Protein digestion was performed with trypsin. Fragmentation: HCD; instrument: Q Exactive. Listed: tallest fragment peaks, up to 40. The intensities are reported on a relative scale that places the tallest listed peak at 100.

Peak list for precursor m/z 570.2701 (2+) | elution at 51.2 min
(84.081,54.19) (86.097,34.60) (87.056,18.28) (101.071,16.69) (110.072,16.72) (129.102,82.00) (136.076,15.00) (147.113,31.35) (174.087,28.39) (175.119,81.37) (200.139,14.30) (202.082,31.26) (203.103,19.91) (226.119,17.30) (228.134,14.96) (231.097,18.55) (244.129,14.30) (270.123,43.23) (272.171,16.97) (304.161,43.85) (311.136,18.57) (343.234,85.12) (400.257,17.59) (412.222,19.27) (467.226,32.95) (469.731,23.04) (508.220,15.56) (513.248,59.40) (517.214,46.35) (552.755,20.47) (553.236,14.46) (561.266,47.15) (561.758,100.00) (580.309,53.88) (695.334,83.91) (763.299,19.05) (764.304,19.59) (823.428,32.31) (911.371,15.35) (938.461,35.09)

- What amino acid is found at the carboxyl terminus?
  Arginine, symbol R.

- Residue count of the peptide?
  Residue count: 9.

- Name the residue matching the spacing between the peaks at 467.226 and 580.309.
  A residue mass of 113.084, that of leucine or isoleucine (L/I), matches the observed gap of 113.083.

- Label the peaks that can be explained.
  175.119 is y1 | 304.161 is y2 | 467.226 is y3 | 580.309 is y4 | 695.334 is y5 | 823.428 is y6 | 412.222 is y6(2+) | 938.461 is y7 | 469.731 is y7(2+) | 513.248 is y8(2+) | 202.082 is b2 | 87.056 is a1 | 174.087 is a2 | 561.266 is parent-18(2+) | 561.758 is parent-17(2+) | 244.129 is int DK | 84.081 is imm(K-17) | 86.097 is imm(L/I) | 136.076 is imm(Y)

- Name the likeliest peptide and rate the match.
  NSDKDLYER
Reliability: high

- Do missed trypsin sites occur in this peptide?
  1 found, after K4.

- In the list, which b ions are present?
  b2.

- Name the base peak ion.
  The signal at m/z 561.758 corresponds to parent-17(2+), namely the whole peptide after loss of ammonia.

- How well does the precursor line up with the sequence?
  The mass error is +0.2 ppm, as the calculated m/z is 570.2700.